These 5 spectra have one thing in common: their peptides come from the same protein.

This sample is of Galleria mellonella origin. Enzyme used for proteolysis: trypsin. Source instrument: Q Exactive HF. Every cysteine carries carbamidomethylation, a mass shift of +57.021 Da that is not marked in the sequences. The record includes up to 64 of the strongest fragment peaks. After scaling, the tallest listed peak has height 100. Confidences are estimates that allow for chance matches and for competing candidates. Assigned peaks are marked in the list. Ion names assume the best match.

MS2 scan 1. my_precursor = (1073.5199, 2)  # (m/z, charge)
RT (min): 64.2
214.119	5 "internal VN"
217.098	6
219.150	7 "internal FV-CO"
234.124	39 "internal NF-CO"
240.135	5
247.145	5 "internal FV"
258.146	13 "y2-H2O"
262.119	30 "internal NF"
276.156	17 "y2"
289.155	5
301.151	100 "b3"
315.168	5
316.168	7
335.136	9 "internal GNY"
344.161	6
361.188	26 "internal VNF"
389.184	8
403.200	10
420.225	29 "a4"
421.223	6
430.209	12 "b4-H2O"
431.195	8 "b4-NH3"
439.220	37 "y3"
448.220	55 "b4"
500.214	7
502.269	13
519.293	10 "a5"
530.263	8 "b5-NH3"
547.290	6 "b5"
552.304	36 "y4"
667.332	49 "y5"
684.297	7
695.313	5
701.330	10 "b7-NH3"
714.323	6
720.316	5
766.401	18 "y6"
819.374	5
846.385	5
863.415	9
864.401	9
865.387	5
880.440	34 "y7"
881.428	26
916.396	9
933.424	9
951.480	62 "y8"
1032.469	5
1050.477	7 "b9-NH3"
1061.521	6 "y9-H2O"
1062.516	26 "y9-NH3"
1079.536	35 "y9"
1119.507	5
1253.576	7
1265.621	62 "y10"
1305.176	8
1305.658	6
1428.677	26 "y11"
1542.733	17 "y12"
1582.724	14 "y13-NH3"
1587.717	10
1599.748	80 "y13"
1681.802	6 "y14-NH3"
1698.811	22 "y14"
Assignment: SVNFVGNYWQANVDLYEK
Match confidence: 0.99

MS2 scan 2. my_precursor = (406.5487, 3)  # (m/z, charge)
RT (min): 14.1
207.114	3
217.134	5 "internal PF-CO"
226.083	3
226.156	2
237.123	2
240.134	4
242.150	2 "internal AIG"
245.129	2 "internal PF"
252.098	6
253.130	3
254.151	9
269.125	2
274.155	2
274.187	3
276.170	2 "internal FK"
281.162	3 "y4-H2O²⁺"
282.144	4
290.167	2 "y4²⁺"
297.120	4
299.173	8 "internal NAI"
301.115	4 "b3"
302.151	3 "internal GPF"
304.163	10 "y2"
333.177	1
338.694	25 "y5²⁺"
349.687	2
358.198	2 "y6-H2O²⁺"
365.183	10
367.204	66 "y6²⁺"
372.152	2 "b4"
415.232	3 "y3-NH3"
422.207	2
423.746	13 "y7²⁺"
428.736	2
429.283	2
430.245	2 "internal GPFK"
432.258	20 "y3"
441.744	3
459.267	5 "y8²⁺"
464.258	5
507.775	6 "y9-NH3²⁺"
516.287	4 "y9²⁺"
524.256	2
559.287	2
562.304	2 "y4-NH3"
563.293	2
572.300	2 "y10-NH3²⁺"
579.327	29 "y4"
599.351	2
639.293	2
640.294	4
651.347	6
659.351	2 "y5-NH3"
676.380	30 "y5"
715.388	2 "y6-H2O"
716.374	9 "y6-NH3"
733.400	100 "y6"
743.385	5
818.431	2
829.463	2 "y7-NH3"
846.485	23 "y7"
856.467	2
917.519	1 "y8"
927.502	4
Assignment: GENAIGPFKER
Match confidence: 0.99

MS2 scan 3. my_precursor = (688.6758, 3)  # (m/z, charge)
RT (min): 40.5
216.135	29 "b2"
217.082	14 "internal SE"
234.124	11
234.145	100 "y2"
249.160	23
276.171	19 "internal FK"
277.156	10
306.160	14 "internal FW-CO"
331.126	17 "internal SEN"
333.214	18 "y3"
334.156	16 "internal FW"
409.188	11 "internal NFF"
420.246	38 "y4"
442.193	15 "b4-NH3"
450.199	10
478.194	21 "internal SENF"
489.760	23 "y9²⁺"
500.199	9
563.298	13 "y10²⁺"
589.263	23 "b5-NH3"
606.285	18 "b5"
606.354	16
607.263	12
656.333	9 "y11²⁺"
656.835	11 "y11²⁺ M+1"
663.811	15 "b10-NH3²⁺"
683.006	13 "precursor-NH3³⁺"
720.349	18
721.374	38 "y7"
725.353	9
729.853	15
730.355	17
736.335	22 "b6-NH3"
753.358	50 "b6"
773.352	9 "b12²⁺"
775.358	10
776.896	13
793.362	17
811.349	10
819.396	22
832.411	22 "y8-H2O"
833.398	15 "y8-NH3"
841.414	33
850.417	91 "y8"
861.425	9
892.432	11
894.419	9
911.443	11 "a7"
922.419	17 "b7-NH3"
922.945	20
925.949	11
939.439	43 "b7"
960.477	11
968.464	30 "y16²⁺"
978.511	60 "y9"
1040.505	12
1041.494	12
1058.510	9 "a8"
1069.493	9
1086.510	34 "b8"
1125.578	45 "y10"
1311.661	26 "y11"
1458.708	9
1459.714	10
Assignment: KSENFFWFKEDSVSVSK
Match confidence: 0.99

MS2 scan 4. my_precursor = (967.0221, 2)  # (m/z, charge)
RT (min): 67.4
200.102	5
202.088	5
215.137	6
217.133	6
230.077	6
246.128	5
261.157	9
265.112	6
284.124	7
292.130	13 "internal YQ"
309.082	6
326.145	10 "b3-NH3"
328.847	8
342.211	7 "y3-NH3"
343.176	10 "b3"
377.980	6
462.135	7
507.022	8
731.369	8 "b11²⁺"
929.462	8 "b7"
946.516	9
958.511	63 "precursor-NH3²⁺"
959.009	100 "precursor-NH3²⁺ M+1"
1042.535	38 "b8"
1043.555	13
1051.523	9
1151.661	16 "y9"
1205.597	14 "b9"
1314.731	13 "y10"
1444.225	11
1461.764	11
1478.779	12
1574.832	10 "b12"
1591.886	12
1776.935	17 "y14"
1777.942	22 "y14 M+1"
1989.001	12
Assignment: RGEIYYFIYQQILAR
Match confidence: 0.99

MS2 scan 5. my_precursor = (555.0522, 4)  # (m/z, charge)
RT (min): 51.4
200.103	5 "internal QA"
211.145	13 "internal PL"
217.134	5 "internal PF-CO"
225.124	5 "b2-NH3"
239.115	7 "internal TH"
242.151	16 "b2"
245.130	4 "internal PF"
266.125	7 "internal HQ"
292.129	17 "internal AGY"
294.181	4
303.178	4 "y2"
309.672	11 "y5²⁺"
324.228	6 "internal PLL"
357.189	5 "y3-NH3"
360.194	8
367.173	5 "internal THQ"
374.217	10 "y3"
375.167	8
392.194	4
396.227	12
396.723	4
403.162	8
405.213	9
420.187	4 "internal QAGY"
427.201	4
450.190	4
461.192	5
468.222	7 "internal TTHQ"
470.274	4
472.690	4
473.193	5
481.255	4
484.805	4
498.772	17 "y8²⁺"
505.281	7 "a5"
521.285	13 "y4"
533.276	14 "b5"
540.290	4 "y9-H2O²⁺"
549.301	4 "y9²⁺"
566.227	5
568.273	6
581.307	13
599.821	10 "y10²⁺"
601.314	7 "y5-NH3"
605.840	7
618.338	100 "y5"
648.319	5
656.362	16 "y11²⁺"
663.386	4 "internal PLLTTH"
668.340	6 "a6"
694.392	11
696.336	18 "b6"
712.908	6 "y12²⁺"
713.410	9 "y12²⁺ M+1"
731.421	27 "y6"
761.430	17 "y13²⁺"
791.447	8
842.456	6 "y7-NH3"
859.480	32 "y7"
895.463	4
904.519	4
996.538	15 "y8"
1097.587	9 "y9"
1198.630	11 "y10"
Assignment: LQAGYYPLLTTHQIPFAQR
Match confidence: 0.99

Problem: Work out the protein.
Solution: Arylphorin-like (LOC113516215, A0ABM3N0F0).

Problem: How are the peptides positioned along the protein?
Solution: GENAIGPFKER (251-261), RGEIYYFIYQQILAR (262-276), LQAGYYPLLTTHQIPFAQR (298-316), SVNFVGNYWQANVDLYEK (364-381), KSENFFWFKEDSVSVSK (570-586).

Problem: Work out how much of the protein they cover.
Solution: 11% of the protein: 80 of 700 residues.